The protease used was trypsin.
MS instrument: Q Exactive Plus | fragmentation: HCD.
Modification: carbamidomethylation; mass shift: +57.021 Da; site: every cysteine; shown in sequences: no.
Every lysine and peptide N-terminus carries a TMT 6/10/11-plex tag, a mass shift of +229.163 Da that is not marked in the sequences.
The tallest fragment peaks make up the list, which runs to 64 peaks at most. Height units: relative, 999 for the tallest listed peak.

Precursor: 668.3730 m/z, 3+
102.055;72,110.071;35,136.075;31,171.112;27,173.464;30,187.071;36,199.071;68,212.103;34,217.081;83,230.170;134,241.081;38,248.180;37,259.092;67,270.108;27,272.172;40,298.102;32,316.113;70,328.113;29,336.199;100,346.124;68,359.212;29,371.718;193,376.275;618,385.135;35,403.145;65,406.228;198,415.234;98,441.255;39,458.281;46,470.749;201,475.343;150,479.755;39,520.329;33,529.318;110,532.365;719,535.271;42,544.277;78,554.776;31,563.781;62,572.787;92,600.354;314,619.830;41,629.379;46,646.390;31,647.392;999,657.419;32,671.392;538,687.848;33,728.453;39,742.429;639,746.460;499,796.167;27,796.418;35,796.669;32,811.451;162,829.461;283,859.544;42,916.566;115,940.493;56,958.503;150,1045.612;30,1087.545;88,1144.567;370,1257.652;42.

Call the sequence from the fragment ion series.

Neutral mass 2002.097 Da (precursor m/z 668.3730, 3+).

y ladder (C-terminus first), start = water + proton (19.018):
y1 376.275: +357.257 = K(+229.16)
y2 475.343: +99.068 = V
y3 532.365: +57.022 = G
y4 647.392: +115.027 = D
y5 746.460: +99.068 = V
y6 859.544: +113.084 = L/I
y7 916.566: +57.022 = G
y8 1045.612: +129.046 = E
Last y ion to whole peptide (MH+): 957.49 = residues left unassigned

The b ions, taken from the N-terminus, build up from a proton (1.007):
b1 359.212: +358.205 = E with the terminal +229.16
b2 458.281: +99.069 = V
b3 529.318: +71.037 = A
b4 600.354: +71.036 = A
b5 671.392: +71.038 = A
b6 742.429: +71.037 = A
b7 829.461: +87.032 = S
b8 958.503: +129.042 = E
b9 1087.545: +129.042 = E
b10 1144.567: +57.022 = G
b11 1257.652: +113.085 = L/I

The peptide that matches is EVAAAASEEGLVDGVK, with a calculated mass of 2002.099 Da. These steps cannot tell L from I.

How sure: confident, 99%
Assignments: 102.06 (Imm-E) | 171.11 (internal-VA) | 187.07 (internal-EG) | 199.07 (internal-SE-H2O) | 217.08 (internal-SE) | 230.17 (tag ion) | 241.08 (internal-EE-H2O) | 259.09 (internal-EE) | 298.10 (internal-EEG-H2O) | 316.11 (internal-EEG) | 328.11 (internal-SEE-H2O) | 346.12 (internal-SEE) | 359.21 (b1) | 376.28 (y1) | 403.15 (internal-SEEG) | 458.28 (b2) | 475.34 (y2) | 529.32 (b3) | 532.37 (y3) | 600.35 (b4) | 629.38 (y4-H2O) | 647.39 (y4) | 671.39 (b5) | 728.45 (y5-H2O) | 742.43 (b6) | 746.46 (y5) | 811.45 (b7-H2O) | 829.46 (b7) | 859.54 (y6) | 916.57 (y7) | 940.49 (b8-H2O) | 958.50 (b8) | 1045.61 (y8) | 1087.55 (b9) | 1144.57 (b10) | 1257.65 (b11)